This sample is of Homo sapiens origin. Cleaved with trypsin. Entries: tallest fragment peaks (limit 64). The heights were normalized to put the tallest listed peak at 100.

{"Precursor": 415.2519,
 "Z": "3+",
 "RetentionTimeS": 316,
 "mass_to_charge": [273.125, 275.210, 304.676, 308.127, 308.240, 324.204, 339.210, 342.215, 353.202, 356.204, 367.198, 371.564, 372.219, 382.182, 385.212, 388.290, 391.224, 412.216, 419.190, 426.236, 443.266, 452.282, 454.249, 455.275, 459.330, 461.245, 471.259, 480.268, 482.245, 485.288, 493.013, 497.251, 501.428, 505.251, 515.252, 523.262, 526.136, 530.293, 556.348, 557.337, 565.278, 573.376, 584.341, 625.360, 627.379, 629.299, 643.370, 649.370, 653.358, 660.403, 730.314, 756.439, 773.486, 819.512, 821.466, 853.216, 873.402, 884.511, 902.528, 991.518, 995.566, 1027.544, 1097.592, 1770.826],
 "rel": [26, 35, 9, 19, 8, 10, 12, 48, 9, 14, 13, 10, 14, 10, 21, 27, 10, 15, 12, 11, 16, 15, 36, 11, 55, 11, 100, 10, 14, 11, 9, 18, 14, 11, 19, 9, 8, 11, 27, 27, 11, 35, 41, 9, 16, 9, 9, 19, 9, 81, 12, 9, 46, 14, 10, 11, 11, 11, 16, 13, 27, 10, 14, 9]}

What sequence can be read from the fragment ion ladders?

The precursor sits at m/z 415.2519 with charge 3+, so the neutral mass is 1242.734 Da.

y ions, from the C-terminus, starting at water plus a proton (19.018):
y2 275.210: +256.192 = perhaps K + K
y3 388.290: +113.080 = L/I
y4 459.330: +71.040 = A
y5 573.376: +114.046 = N
y6 660.403: +87.027 = S
y7 773.486: +113.083 = L/I
y8 902.528: +129.042 = E
How far from the last y ion to MH+? 341.21 = an unresolved gap

b-ion series, N-terminus onward, starting at 1.007 (a proton):
b? 342.215: +341.208 = an unresolved gap
b? 471.259: +129.044 = E
b? 584.341: +113.082 = L/I

These steps get as far as [gap 341.208]ELSNAL[gap 256.192], leaving the gaps open. I and L are not distinguished.

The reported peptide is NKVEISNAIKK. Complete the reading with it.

341.208: NKV, 341.206 by calculation
256.192: KK, 256.190 by calculation
Peptide mass: 1242.730 Da (calculated).

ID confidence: 0.99
Peak identities: 275.210 y2 | 324.204 b3-18 | 342.215 b3 | 388.290 y3 | 459.330 y4 | 471.259 b4 | 556.348 y5-17 | 573.376 y5 | 584.341 b5 | 643.370 y6-17 | 653.358 b6-18 | 660.403 y6 | 773.486 y7 | 884.511 y8-18 | 902.528 y8